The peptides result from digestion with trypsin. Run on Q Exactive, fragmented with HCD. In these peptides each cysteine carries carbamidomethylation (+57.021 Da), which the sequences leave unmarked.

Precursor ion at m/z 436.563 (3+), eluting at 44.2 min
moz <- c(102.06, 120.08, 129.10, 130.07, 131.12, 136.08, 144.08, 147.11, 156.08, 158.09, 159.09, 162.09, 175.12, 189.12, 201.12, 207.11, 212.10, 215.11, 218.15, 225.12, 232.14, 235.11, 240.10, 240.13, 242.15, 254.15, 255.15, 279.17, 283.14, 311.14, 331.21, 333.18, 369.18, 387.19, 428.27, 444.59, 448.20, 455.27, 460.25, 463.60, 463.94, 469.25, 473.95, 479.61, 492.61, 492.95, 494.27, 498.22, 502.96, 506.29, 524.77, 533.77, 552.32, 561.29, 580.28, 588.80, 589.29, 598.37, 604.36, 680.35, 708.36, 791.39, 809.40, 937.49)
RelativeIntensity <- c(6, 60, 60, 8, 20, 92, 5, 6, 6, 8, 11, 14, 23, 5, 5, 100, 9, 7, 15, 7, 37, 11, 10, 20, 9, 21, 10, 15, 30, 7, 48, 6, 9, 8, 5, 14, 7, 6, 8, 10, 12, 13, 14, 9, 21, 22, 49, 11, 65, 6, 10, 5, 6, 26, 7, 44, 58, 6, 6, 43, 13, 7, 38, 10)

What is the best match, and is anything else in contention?
IQEKEWYVGR (0.99)

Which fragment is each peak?
  175.12 y1
  232.14 y2
  331.21 y3
  494.27 y4
  680.35 y5
  809.40 y6
  937.49 y7
  469.25 y7++
  533.77 y8++
  242.15 b2
  158.09 y1-NH3
  215.11 y2-NH3
  791.39 y6-H2O
  524.77 y8-H2O++
  588.80 y9-H2O++
  589.29 y9-NH3++
  225.12 b2-NH3
  369.18 int(EKE-H2O)
  387.19 int(EKE)
  102.06 imm E
  136.08 imm Y
  159.09 imm W

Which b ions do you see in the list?
b2.

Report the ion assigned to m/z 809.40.
The signal at m/z 809.40 is annotated y6: the last 6 residues (EWYVGR), charge 1+.

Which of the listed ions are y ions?
y1, y2, y3, y4, y5, y6, y7 and y8.

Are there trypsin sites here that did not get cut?
1, located after K4.